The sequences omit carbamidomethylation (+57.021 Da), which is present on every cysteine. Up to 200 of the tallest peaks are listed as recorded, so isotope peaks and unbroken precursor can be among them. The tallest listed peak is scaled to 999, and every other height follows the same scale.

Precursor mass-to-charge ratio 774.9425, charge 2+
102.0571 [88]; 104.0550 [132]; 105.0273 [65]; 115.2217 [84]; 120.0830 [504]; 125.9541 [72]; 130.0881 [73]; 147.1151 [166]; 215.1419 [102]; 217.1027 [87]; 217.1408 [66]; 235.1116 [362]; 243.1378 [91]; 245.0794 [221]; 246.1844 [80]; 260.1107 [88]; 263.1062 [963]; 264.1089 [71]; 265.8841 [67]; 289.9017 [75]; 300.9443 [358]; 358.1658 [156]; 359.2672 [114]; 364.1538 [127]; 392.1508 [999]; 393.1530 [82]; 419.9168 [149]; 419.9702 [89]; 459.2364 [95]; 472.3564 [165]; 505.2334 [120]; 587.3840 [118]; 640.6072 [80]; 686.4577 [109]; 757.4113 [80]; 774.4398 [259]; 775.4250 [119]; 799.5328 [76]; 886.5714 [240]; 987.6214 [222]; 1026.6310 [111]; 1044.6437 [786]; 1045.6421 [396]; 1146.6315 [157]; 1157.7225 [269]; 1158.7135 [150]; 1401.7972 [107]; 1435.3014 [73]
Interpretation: FDELGTSLVDLLVK (confidence 99%)
Mods: none
Formula: C71H117N15O23
Error: +16.6 ppm
Intensity explained: 75%
Bond coverage: 13 of 13
Observed mass: 1547.870 Da
Ions assigned: 102.0571 [immonium E], 120.0830 [immonium F], 130.0881 [y1-NH3], 147.1151 [y1], 215.1419 [internal EL-CO], 235.1116 [a2], 243.1378 [internal EL], 245.0794 [internal DE], 246.1844 [y2], 263.1062 [b2], 264.1089 [b2 isotope], 358.1658 [internal DEL], 359.2672 [y3], 364.1538 [a3], 392.1508 [b3], 393.1530 [b3 isotope], 472.3564 [y4], 505.2334 [b4], 587.3840 [y5], 686.4577 [y6], 799.5328 [y7], 886.5714 [y8], 987.6214 [y9], 1026.6310 [y10-H2O], 1044.6437 [y10], 1045.6421 [y10 isotope], 1157.7225 [y11], 1401.7972 [y13]

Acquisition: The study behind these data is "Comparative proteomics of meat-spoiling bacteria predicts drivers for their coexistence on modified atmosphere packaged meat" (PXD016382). Experimental condition: material: bacterial cells; medium: meat simulation medium; time: exponential growth phase. Proteolysis was carried out with trypsin. Instrument = Q Exactive HF-X; fragmentation = HCD.